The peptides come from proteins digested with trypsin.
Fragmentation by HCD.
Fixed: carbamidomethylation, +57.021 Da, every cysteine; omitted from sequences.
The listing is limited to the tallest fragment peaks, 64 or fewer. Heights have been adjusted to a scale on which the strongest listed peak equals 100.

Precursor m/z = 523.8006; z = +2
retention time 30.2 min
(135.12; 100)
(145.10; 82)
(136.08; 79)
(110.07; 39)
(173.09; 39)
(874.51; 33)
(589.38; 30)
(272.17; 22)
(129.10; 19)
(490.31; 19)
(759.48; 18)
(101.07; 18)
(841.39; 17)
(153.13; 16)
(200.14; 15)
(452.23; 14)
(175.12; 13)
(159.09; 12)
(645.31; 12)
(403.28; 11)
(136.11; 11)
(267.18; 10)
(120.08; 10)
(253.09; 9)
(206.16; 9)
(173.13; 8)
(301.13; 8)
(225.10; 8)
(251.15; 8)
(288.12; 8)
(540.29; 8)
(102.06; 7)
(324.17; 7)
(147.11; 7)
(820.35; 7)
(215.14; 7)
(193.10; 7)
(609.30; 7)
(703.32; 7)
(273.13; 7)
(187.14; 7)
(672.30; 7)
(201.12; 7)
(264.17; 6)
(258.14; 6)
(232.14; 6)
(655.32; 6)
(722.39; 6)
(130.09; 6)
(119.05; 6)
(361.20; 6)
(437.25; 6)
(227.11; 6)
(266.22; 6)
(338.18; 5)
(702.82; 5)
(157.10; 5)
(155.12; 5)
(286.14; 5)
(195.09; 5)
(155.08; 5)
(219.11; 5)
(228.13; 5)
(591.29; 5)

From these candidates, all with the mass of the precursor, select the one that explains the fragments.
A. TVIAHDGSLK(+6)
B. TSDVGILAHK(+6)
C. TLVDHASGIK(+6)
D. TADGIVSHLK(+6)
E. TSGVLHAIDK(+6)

Best fit: D

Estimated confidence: 99%
Assignments: 135.12 -> y1-H2O | 145.10 -> a2 | 110.07 -> imm(H) | 173.09 -> b2 | 874.51 -> y8 | 589.38 -> y5 | 490.31 -> y4 | 759.48 -> y7 | 153.13 -> y1 | 403.28 -> y3 | 136.11 -> y1-NH3 | 288.12 -> b3 | 324.17 -> VSH internal | 437.25 -> IVSH internal | 266.22 -> y2 | 338.18 -> SHL internal | 286.14 -> DGI internal | 155.08 -> b2-H2O